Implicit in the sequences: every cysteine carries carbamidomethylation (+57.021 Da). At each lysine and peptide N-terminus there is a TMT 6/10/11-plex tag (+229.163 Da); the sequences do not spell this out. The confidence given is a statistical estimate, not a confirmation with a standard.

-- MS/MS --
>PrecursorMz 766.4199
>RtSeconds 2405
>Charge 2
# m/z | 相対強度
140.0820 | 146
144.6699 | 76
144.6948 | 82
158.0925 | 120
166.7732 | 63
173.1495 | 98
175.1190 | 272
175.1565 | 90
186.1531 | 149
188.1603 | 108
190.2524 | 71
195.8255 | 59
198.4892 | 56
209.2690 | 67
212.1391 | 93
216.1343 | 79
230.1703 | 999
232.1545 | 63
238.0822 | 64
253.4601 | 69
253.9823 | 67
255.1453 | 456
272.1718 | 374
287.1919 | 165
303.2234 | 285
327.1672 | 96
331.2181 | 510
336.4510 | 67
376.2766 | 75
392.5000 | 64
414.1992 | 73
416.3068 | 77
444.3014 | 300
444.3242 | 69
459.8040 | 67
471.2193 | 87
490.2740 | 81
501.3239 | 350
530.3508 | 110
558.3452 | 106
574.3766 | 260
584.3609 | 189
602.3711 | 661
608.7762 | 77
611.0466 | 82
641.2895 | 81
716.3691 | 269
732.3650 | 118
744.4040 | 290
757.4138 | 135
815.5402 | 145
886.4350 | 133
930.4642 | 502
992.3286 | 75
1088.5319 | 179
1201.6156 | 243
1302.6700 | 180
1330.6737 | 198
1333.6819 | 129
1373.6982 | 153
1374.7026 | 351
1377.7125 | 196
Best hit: TLGTPTQSGSTPR
Est. probability: 99%
Modifications: only the fixed ones; Formula: C61[13C]4H111N18[15N]O23; Theoretical neutral mass: 1530.8205 Da; Bonds covered: 7 of 12; Species: Mus musculus; Neutral mass: 1530.825 Da; Order not shown by the fragments: P5-T6, Q7-T11
Annotation: y1 = 175.12; y2 = 272.17; y7 = 732.37; y9 = 930.46; y11 = 1088.53; y12 = 1201.62; b1 = 331.22; b2 = 444.30; b3 = 501.32; b4 = 602.37; y1-17 = 158.09; y2-17 = 255.15; b4-18 = 584.36; a1 = 303.22; a2 = 416.31; a4 = 574.38; prec-18(2+) = 757.41; internal PTQ = 327.17; internal PTQS = 414.20; internal PTQSG = 471.22; whole tag = 230.17

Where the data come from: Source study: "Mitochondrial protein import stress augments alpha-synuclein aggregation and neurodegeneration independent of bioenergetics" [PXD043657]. Sample source (organism): Mus musculus. Sample details: material: spinal cord, Triton X-100 insoluble fraction; extract: 0.5% Triton X-100 insoluble fraction. Enzymatic digestion was performed using trypsin. Tandem mass spectra were obtained on Orbitrap Fusion Lumos.